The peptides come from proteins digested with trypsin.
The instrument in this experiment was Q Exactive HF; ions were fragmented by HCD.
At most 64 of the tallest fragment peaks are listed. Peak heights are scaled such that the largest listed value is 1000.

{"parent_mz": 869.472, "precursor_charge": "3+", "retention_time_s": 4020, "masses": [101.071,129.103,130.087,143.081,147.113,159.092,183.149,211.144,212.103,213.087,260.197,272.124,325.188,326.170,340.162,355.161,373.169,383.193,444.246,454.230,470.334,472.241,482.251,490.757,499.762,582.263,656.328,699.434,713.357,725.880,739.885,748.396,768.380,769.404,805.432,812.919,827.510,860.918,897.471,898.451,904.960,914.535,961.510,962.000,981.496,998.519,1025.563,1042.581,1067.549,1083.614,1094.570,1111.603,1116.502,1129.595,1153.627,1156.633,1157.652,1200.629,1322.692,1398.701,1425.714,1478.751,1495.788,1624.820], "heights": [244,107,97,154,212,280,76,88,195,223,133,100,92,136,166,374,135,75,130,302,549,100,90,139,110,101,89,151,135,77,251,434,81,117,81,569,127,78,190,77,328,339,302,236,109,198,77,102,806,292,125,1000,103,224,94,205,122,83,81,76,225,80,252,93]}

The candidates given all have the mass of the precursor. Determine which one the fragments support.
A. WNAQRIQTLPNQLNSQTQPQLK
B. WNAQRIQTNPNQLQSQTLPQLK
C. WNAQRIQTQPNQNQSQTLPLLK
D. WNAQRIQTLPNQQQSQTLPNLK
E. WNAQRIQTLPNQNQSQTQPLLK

Candidate E. Matched b and y ions stand at 14 for A, 12 for B, 9 for C, 14 for D and 18 for E.

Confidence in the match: 0.90
Ions assigned: 101.071 [imm Q], 129.103 [y1-H2O], 130.087 [y1-NH3], 147.113 [y1], 159.092 [imm W], 183.149 [int(LP-CO)], 211.144 [int(LP)], 212.103 [int(PN)], 260.197 [y2], 325.188 [int(LPN)], 340.162 [int(PNQ)], 470.334 [y4], 490.757 [b8-H2O++], 499.762 [b8++], 582.263 [int(PNQNQ)], 656.328 [b5], 699.434 [y6], 725.880 [b12++], 739.885 [y13-NH3++], 748.396 [y13++], 769.404 [b6], 897.471 [b7], 914.535 [y8], 981.496 [b8-NH3], 998.519 [b8], 1025.563 [y9-NH3], 1042.581 [y9], 1083.614 [a9], 1094.570 [b9-NH3], 1111.603 [b9], 1153.627 [y20++], 1156.633 [y10], 1322.692 [b11], 1478.751 [y13-NH3], 1495.788 [y13]